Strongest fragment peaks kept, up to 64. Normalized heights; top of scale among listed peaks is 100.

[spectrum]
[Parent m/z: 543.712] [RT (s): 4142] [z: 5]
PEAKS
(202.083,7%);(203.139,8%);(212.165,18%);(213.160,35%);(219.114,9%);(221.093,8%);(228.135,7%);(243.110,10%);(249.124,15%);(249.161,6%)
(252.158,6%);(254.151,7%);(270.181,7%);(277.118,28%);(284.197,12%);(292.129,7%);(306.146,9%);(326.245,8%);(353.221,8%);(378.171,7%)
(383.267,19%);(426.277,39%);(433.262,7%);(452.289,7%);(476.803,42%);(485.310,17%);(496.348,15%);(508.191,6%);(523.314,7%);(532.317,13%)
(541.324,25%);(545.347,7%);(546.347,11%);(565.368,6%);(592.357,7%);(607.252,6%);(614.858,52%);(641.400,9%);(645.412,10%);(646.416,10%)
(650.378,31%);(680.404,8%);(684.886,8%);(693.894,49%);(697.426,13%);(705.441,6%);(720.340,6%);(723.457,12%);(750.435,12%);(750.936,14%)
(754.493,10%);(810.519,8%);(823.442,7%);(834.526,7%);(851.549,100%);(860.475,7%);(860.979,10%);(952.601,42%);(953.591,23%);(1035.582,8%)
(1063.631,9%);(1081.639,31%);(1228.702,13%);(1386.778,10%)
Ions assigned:
* 485.310 = y5
* 754.493 = y7
* 851.549 = y8
* 426.277 = y8²⁺
* 952.601 = y9
* 476.803 = y9²⁺
* 1081.639 = y10
* 541.324 = y10²⁺
* 1228.702 = y11
* 614.858 = y11²⁺
* 650.378 = y12²⁺
* 1386.778 = y13
* 693.894 = y13²⁺
* 750.435 = y14²⁺
* 860.475 = y16²⁺
* 213.160 = b2
* 326.245 = b3
* 383.267 = b4
* 496.348 = b5
* 697.426 = b7
* 810.519 = b8
* 834.526 = y8-NH3
* 1063.631 = y10-H2O
* 532.317 = y10-H2O²⁺
* 684.886 = y13-H2O²⁺
* 565.368 = b6-H2O
* 680.404 = b7-NH3
* 1035.582 = b11-NH3
* 202.083 = internal SN
* 219.114 = internal AF
* 221.093 = internal GY
* 228.135 = internal NI
* 243.110 = internal NAG
* 249.124 = internal FE-CO
* 270.181 = internal VLG
* 277.118 = internal FE
* 284.197 = internal LGL
* 292.129 = internal AGY
* 306.146 = internal SAF
* 592.357 = internal PLRPGA
* 750.936 = y14²⁺ 13C
* 860.979 = y16²⁺ 13C
Matches:
1. IVLGLSNINAGYLSAFETPLRPGALK: 99%
Matched intensity: 80% | Bonds covered: 16 of 25 | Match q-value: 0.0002 | Neutral mass: 2713.524 Da | Order taken from the database: I1-V2, S6-N7, N9-A10, G11-Y12, L20-R21, P22-K26

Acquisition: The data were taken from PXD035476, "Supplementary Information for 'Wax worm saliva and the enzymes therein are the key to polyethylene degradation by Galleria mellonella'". Taxonomy: Galleria mellonella. Recorded for this sample: material: saliva; time: larva; medium: beeswax. Protease: trypsin. The data come from Q Exactive HF.